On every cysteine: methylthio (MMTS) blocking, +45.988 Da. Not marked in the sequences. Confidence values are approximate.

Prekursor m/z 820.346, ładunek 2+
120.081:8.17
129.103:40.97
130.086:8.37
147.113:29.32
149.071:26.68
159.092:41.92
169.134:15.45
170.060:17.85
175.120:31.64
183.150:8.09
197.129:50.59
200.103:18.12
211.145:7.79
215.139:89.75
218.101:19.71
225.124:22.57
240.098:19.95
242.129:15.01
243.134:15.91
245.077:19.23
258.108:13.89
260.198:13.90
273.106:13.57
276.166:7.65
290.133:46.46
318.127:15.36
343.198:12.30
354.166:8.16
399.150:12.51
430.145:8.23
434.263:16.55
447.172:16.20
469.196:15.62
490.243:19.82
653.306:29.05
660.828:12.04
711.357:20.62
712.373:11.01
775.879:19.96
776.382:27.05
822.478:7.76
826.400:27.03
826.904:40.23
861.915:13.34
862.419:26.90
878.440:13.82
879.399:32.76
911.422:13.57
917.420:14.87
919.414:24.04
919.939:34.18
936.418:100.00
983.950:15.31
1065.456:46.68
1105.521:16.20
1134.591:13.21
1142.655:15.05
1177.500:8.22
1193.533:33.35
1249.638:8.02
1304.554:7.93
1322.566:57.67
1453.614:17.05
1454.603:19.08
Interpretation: WMEQEGPEYWER
Match confidence: firm
Mods: none; Chemical formula: C74H98N18O23S; Bond coverage: 9 of 11; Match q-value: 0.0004
Ion assignments: 175.120 y1 | 490.243 y3 | 653.306 y4 | 879.399 y6 | 936.418 y7 | 1065.456 y8 | 1193.533 y9 | 1322.566 y10 | 1453.614 y11 | 318.127 b2 | 447.172 b3 | 1304.554 y10-18 | 290.133 a2 | 159.092 imm. W

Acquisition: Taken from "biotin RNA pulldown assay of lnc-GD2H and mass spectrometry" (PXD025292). The sample was sourced from Mus musculus. Sample details: strain: C2C12; material: myoblast cell protein extract; treatment: biotinylated lnc-GD2H RNA pulldown; extract: streptavidin RNA pulldown, excised gel band. Peptides were generated by digestion with trypsin. Recorded on Q Exactive.